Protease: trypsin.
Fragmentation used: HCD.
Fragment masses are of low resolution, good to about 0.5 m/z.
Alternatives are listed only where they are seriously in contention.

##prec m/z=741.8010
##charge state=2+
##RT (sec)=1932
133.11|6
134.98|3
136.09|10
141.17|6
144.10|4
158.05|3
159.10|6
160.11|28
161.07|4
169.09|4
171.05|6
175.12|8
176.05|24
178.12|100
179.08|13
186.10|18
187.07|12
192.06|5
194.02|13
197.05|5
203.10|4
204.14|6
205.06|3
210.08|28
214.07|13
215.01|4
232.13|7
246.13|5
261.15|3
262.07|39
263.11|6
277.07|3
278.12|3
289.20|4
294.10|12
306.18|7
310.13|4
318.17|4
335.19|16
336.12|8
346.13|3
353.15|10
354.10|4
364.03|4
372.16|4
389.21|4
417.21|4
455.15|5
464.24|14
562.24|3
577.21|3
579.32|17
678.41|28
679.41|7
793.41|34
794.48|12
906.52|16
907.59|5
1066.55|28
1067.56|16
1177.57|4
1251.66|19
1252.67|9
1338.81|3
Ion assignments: 793.41 [y6], 678.41 [y5], 1066.55 [y8], 1251.66 [y10], 579.32 [y4], 335.19 [y2], 906.52 [y7], 1067.56 [y8 iso1], 464.24 [y3], 214.07 [b2-H2O], 794.48 [y6 iso1], 1252.67 [y10 iso1], 175.12 [y1], 232.13 [b2], 679.41 [y5 iso1], 204.14 [a2], 907.59 [y7 iso1], 389.21 [a4], 1177.57 [y9-NH3], 417.21 [b4], 318.17 [y2-NH3], 289.20 [b3], 577.21 [b5], 562.24 [y4-NH3], 261.15 [a3]
First choice: (cam)-SSGQC(cam)LDVDEC(cam)R, probability 0.85
Modifications: carbamidomethylation on the N-terminus, carbamidomethylation on C5 and carbamidomethylation on C11; Chemical formula: C55H91N19O25S2; Bond coverage: 10 of 11; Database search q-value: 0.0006; Observed mass: 1481.587 Da; Residues whose order the peaks leave open: S1-S2